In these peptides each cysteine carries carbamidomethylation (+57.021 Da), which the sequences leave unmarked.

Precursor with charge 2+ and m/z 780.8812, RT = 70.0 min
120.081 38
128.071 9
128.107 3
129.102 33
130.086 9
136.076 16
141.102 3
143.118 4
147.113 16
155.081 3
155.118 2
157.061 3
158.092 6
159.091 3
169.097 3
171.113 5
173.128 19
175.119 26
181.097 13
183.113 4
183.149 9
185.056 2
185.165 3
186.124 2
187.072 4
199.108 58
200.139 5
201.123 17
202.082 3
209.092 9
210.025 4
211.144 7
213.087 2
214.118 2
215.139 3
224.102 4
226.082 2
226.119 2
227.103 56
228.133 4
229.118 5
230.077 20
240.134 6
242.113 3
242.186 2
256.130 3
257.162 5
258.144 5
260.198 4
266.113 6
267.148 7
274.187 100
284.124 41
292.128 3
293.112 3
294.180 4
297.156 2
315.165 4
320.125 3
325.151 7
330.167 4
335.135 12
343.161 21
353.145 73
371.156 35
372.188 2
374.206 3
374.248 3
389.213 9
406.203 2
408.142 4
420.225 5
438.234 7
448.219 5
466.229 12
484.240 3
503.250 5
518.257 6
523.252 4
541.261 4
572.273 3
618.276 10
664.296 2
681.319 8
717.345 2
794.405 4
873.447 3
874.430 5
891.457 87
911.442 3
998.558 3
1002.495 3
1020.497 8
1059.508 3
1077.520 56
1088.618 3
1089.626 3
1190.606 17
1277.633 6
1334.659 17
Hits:
1. [+26.0157]-EAGSLGEPLYEDVR: probable
Theoretical neutral mass: 1559.7468 Da | Bond coverage: 12 of 13 | From protein: Pyruvate ferredoxin/flavodoxin oxidoreductase family protein (TDE_0665, Q73PY0) | Residues: 334-347 | Taxon: Treponema denticola | Precursor neutral mass: 1559.748 Da | Order not fixed by the main ion series: E1-A2
Peak identities:
128.071: a1
136.076: immonium Y
143.118: internal-LG-CO
158.092: y1-NH3
171.113: internal-LG
173.128: internal-SL-CO
175.119: y1
183.113: internal-SL-H2O
183.149: internal-PL-CO
187.072: internal-GE
199.108: a2
201.123: internal-SL
209.092: b2-H2O
211.144: internal-PL
227.103: b2
240.134: internal-GSL-H2O
256.130: a3
257.162: y2-NH3
258.144: internal-GSL
266.113: b3-H2O
274.187: y2
284.124: b3
293.112: internal-YE
315.165: internal-GSLG
343.161: a4
353.145: b4-H2O
371.156: b4
372.188: y3-NH3
374.206: internal-PLY
389.213: y3
408.142: internal-YED
466.229: b5-H2O
484.240: b5
503.250: internal-EPLY
518.257: y4
523.252: b6-H2O
541.261: b6
618.276: internal-PLYED
664.296: y5-NH3
681.319: y5
717.345: internal-PLYEDV
794.405: y6
873.447: y7-H2O
874.430: y7-NH3
891.457: y7
1002.495: y8-H2O
1020.497: y8
1059.508: y9-H2O
1077.520: y9
1190.606: y10
1277.633: y11
1334.659: y12

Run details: The specimen is from Treponema denticola ATCC 35405. Experimental condition: strain: ATCC 35405. Proteins were cut into peptides with trypsin. Source instrument: Q Exactive.